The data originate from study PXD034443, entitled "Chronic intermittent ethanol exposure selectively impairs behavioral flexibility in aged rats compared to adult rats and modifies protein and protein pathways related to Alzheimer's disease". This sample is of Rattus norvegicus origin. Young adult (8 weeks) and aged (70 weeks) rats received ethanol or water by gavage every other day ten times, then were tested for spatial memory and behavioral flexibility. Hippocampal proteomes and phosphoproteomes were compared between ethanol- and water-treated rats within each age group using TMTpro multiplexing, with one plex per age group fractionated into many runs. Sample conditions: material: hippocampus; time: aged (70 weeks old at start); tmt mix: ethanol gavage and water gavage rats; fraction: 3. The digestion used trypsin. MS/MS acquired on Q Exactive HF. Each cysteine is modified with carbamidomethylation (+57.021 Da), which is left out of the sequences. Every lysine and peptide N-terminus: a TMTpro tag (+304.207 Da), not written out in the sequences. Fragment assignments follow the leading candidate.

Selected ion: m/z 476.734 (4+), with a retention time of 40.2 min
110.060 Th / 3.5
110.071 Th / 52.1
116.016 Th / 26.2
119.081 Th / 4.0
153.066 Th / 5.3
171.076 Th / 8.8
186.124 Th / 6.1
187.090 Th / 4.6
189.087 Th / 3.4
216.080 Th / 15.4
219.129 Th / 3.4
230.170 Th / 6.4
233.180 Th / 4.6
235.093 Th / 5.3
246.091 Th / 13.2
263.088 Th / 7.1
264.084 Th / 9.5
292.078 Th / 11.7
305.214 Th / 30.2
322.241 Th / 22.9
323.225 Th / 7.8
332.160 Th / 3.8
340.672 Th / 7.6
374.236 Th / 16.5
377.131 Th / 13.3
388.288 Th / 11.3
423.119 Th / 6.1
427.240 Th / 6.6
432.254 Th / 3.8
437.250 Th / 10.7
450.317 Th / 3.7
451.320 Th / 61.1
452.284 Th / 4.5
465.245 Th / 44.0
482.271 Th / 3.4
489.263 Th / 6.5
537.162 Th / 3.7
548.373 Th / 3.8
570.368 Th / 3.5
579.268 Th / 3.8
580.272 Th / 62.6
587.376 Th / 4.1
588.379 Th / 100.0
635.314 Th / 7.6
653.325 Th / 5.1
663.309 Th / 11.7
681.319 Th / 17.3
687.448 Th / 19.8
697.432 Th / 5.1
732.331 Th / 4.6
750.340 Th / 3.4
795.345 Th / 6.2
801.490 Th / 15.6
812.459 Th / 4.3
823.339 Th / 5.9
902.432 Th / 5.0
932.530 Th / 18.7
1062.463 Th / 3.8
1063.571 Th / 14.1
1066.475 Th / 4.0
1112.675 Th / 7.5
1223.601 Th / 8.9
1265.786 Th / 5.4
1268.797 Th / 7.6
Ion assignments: 451.320 [y1]; 588.379 [y2]; 687.448 [y3]; 801.490 [y4]; 932.530 [y5]; 1063.571 [y6]; 1223.601 [y7]; 465.245 [b1]; 580.272 [b2]; 681.319 [b3]; 570.368 [y2-H2O]; 663.309 [b3-H2O]; 823.339 [b4-H2O]; 437.250 [a1]; 653.325 [a3]; 635.314 [prec^3]; 235.093 [internal MM-CO]; 246.091 [internal MN]; 263.088 [internal MM]; 264.084 [internal CM-CO]; 292.078 [internal CM]; 377.131 [internal MMN]; 423.119 [internal CMM]; 537.162 [internal CMMN]; 110.071 [imm. H]; 305.214 [whole tag]
Peptide: CDTCMMNVHK (99%)
PTMs: only the fixed ones; Formula: C65[13C]14H132N18[15N]4O23S4; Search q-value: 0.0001; Residues the ladder does not order: none